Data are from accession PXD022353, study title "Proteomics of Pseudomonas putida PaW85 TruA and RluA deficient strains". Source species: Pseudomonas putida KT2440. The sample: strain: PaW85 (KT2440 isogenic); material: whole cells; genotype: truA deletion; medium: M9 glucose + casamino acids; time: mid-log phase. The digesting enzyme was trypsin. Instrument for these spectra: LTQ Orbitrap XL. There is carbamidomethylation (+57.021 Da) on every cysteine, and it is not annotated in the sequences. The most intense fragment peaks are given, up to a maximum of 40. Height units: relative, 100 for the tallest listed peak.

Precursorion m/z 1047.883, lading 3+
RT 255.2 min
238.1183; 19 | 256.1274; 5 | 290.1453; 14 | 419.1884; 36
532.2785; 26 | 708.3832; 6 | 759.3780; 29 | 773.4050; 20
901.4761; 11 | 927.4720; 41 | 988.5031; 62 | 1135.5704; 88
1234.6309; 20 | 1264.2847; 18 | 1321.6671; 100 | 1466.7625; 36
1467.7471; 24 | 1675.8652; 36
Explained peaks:
238.1183	int(PAS-H2O)
256.1274	int(PAS)
290.1453	y2
419.1884	y3
532.2785	y4
759.3780	b8
773.4050	y6
901.4761	y7
927.4720	b10
988.5031	y8
1135.5704	y9
1234.6309	y10
1321.6671	y11
1466.7625	b15
1675.8652	y15
Candidate: QAAVGGFQPAPLLDTPASVSVFSQQLLEDR [high, 90%]
Mods: none | Monoisotopic mass: 3140.6142 Da | Bond coverage: 12 of 29 | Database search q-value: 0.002 | Taxon: Pseudomonas putida | Residues whose order the peaks leave open: Q1-Q8, P9-A10, P11-T15, P16-V19, Q25-L26, D29-R30